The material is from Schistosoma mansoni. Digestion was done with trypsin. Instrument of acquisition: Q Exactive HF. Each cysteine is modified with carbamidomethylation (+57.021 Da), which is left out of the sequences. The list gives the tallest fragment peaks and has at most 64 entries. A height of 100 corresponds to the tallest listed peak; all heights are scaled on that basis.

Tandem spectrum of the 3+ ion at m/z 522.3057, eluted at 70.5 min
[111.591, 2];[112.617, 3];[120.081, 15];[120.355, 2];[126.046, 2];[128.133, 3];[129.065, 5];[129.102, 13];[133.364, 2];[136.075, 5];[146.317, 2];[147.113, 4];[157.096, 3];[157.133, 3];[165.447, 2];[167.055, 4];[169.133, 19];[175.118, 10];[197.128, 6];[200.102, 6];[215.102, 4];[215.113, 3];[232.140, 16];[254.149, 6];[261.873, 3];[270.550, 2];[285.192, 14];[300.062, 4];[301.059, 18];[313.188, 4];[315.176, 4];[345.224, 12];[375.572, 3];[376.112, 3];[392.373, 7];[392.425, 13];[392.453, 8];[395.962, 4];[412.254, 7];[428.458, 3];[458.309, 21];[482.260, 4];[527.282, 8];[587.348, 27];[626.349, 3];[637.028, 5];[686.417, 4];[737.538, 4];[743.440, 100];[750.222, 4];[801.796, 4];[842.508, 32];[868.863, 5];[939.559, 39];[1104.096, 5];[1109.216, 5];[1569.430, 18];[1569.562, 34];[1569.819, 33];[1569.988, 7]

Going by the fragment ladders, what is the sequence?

The 3+ precursor ion, m/z 522.3057, has neutral mass 1563.895 Da.

y ions, from the C-terminus, starting at water plus a proton (19.018):
y1 175.118: +156.100 = R
y2 232.140: +57.022 = G
y3 345.224: +113.084 = L/I
y4 458.309: +113.085 = L/I
y5 587.348: +129.039 = E
y6 686.417: +99.069 = V
y7 743.440: +57.023 = G
y8 842.508: +99.068 = V
y9 939.559: +97.051 = P
How far from the last y ion to MH+? 625.34 = a gap, left open

b ladder from the N-terminus, baseline proton = 1.007:
b? 129.065: +128.058 = perhaps Q, or A + G (order unknown)
b? 200.102: +71.037 = A
b? 313.188: +113.086 = L/I
b? 412.254: +99.066 = V
b? 527.282: +115.028 = D
b? 626.349: +99.067 = V

So far the sequence reads [128.058 Da]ALVDVPVGVELLGR, with masses in place of the unread parts. Each L may be isoleucine.

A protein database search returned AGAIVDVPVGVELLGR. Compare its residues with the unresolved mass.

AG accounts for the 128.058 gap (calc. 128.059).
The peptide's calculated mass is 1563.898 Da.

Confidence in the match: 99%
Peak identities: 129.065 = b2+, 129.102 = internal VG-CO, 157.096 = internal VG, 169.133 = internal VP-CO, 175.118 = y1+, 197.128 = internal VP, 200.102 = b3+, 215.102 = internal VD, 215.113 = y2-NH3+, 232.140 = y2+, 254.149 = internal PVG, 285.192 = a4+, 313.188 = b4+, 345.224 = y3+, 412.254 = b5+, 458.309 = y4+, 482.260 = internal PVGVE, 527.282 = b6+, 587.348 = y5+, 626.349 = b7+, 686.417 = y6+, 743.440 = y7+, 842.508 = y8+, 939.559 = y9+